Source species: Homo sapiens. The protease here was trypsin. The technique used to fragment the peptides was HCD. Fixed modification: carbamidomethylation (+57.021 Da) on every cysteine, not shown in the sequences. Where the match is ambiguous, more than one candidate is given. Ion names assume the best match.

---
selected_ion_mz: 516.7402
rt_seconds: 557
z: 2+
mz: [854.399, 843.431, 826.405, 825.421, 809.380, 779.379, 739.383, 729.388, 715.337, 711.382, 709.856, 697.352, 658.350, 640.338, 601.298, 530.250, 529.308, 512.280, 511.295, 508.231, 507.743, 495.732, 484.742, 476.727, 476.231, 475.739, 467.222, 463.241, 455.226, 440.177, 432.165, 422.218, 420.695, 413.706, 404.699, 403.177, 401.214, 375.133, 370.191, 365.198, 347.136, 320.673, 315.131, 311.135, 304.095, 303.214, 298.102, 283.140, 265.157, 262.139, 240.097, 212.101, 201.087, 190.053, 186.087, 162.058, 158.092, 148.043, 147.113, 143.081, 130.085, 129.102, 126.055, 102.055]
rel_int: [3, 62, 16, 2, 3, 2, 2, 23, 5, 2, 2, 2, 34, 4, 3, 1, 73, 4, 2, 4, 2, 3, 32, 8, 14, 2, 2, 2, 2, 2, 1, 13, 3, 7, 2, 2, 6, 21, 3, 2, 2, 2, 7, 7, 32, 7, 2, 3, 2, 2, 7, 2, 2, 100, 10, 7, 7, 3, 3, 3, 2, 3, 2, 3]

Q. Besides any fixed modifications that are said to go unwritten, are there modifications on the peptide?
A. Yes. To be listed: acetylation on the N-terminus and oxidation on M1.

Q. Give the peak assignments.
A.
imm. E	102.055
y1-H2O	129.102
y1-NH3	130.085
y1	147.113
int NA-CO	158.092
a1	162.058
int NA	186.087
b1	190.053
int AE	201.087
b2-CH4SO	240.097
y4(2+)	265.157
y2	303.214
b2	304.095
b3-CH4SO	311.135
int NAE	315.131
y5-H2O(2+)	320.673
a3	347.136
y6(2+)	365.198
b3	375.133
y7-NH3(2+)	413.706
y7(2+)	422.218
b4-CH4SO	440.177
p-CH4SO(2+)	484.742
p-NH3(2+)	508.231
y4-H2O	511.295
y4-NH3	512.280
y4	529.308
y5-H2O	640.338
y5	658.350
y6-H2O	711.382
y6	729.388
y7-H2O	825.421
y7-NH3	826.405
y7	843.431

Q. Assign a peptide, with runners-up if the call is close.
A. (+42.01)-M(+15.99)NAEPERK
How sure: 99%

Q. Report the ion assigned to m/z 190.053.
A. Identity of m/z 190.053: b1 - the first residue (M), charge 1+.

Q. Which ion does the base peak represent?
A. Ion: b1. m/z: 190.053. Corresponds to the first residue (M), charge 1+.

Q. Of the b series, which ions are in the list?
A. b1, b2 and b3.

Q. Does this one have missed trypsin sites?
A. Yes: after R7 (1 in all).